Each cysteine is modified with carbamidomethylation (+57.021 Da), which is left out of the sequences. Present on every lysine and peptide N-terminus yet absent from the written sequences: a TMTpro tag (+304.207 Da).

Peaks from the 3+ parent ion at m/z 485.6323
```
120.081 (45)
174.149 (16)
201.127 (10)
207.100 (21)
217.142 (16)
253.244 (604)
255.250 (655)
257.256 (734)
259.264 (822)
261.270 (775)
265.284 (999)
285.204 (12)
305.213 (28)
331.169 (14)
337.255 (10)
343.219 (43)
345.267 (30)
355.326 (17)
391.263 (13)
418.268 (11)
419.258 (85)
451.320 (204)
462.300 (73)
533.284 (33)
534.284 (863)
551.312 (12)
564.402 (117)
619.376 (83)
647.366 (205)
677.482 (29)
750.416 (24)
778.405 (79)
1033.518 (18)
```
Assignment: NDIMLIK (0.95)
Formula: C53[13C]14H117N11[15N]4O17S
Calculated mass: 1453.8824 Da
Neutral mass: 1453.875 Da
Order not fixed by the main ion series: none
Identified fragments: 534.284 = b2, 647.366 = b3, 451.320 = y1, 564.402 = y2, 419.258 = b1, 619.376 = a3, 778.405 = b4, 677.482 = y3, 305.213 = whole tag, 750.416 = a4, 391.263 = a1

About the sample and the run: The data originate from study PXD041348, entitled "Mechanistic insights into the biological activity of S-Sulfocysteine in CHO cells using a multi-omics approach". Organism: Cricetulus griseus. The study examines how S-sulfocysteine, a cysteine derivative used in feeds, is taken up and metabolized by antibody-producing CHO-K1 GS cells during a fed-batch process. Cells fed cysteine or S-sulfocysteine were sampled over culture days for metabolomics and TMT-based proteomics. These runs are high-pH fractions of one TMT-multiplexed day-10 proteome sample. Sample conditions: run type: fraction series; strain: CHO-K1 GS; material: cells; extract: tryptic peptides, high pH reversed-phase fraction; fraction: fraction 3. The peptides result from digestion with trypsin. Tandem mass spectra were obtained on timsTOF Pro.